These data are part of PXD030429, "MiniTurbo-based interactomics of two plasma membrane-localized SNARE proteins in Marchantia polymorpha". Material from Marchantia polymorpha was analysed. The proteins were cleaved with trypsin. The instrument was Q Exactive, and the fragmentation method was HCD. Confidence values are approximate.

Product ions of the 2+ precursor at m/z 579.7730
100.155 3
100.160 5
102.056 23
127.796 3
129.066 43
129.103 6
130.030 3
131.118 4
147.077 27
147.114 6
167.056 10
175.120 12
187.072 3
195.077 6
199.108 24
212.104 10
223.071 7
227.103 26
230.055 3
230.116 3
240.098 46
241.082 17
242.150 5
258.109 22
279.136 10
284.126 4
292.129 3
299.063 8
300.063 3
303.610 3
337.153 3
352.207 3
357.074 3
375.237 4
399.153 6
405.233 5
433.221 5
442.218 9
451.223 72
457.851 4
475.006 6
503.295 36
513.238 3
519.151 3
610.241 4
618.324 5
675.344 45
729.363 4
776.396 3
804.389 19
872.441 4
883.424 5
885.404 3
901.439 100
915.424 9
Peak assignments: 175.12 (y1 +R); 375.24 (y3 +TV); 503.30 (y5 +GA); 618.32 (y6 +D); 675.34 (y7 +G); 804.39 (y8 +E); 901.44 (y9 +P); 451.22 (y9^2+); 258.11 (b2 +EQ); 883.42 (y9-H2O); 442.22 (y9-H2O^2+); 240.10 (b2-H2O); 241.08 (b2-NH3); 337.15 (b3-H2O); 102.06 (a1); 230.12 (a2); 129.07 (int. GA); 187.07 (int. EG); 199.11 (int. PE-CO); 227.10 (int. PE); 284.13 (int. PEG); 399.15 (int. PEGD)
Interpretation: EQPEGDGATVR
Assignment confidence: high
Runners-up: none found
Modified residues: none
Molecular formula: C46H75N15O20
Calculated mass: 1157.5313 Da
Precursor mass error: +0.1 ppm
Share of listed intensity explained: 74%
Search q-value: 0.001
Neutral mass: 1157.531 Da
Order taken from the database: E1-Q2, G7-A8, T9-V10